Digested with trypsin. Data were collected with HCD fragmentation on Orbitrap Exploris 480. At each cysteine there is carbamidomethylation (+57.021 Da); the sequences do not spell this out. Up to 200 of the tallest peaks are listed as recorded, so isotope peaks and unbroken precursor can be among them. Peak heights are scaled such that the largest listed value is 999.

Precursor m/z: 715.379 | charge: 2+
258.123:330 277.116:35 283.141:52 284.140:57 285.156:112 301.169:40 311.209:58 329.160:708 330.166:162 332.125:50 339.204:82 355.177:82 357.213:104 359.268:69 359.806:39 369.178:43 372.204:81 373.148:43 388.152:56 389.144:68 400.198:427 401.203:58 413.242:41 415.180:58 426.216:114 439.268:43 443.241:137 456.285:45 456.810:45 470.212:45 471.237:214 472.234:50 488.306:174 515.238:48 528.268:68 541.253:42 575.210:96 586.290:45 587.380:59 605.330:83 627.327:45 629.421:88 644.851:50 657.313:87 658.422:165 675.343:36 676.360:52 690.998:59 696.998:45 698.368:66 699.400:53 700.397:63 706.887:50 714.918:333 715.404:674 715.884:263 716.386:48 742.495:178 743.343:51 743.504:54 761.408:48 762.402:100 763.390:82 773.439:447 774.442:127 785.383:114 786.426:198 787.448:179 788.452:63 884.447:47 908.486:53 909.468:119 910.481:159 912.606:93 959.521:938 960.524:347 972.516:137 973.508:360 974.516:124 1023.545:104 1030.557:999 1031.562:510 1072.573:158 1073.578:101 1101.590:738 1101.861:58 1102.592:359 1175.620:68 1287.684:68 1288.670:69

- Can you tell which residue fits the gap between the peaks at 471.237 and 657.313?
  The gap is 186.076, which matches tryptophan (W), residue mass 186.079.

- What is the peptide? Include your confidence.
  AAWAAWDAVELVK
P(correct): 99%

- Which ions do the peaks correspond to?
  1030.56  y9
959.52  y8
1101.59  y10
329.16  b3
1031.56  y9 isotope
773.44  y7
400.20  b4
1102.59  y10 isotope
960.52  y8 isotope
258.12  AW internal
471.24  b5
488.31  y4
658.42  y6
330.17  b3 isotope
443.24  a5
774.44  y7 isotope
657.31  b6
372.20  a4
359.27  y3
1287.68  y11
587.38  y5
401.20  b4 isotope
415.18  DAVE internal
515.24  WAAW internal
413.24  AVEL internal
301.17  a3

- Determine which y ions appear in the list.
  y3, y4, y5, y6, y7, y8, y9, y10 and y11.

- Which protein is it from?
  S-formylglutathione hydrolase (fghA, Q1CWL7), residues 194 to 206.

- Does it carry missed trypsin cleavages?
  Missed cleavages: none.

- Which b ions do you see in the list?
  b3, b4, b5 and b6.